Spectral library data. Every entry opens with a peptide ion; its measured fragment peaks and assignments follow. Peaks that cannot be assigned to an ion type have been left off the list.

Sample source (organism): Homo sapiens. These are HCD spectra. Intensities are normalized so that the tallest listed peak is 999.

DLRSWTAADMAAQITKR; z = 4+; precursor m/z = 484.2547
101.0714 | 286 = imm. Q
104.0533 | 999 = imm. M
112.0871 | 66 = imm. R-NH3
115.0870 | 588 = internal AA-CO
143.0817 | 397 = internal AA
145.0974 | 261 = internal TA-CO
155.0815 | 70 = internal TA-H2O
159.0766 | 115 = internal AD-CO
159.0919 | 266 = imm. W
173.0922 | 152 = internal TA
175.0904 | 201 = internal MA-CO
175.1193 | 655 = y1
187.0716 | 160 = internal AD
200.1034 | 165 = internal AQ
201.1237 | 425 = a2
203.0852 | 151 = internal MA
219.0800 | 516 = internal DM-CO
230.1504 | 93 = internal TK
247.0748 | 381 = internal DM
258.1087 | 415 = internal AAD
271.1411 | 101 = internal AAQ
274.1206 | 109 = internal SW
286.1888 | 66 = y2-NH3
303.2143 | 126 = y2
318.1121 | 392 = internal ADM
385.2205 | 173 = b3
387.2355 | 86 = y3-NH3
389.1495 | 154 = internal AADM
404.2623 | 405 = y3
430.2199 | 79 = internal RSW
472.2520 | 125 = b4
517.3466 | 485 = y4
628.3851 | 96 = y5-NH3
630.3293 | 276 = y12-NH3++
645.4061 | 498 = y5
658.3314 | 216 = b5
699.4183 | 107 = y6-NH3
716.4445 | 782 = y6
731.3873 | 109 = a6
741.3694 | 296 = b6-H2O
759.3810 | 213 = b6
787.4803 | 739 = y7
802.4241 | 117 = a7
830.4179 | 147 = b7
918.5186 | 147 = y8
1033.5474 | 87 = y9
Conf.: 99%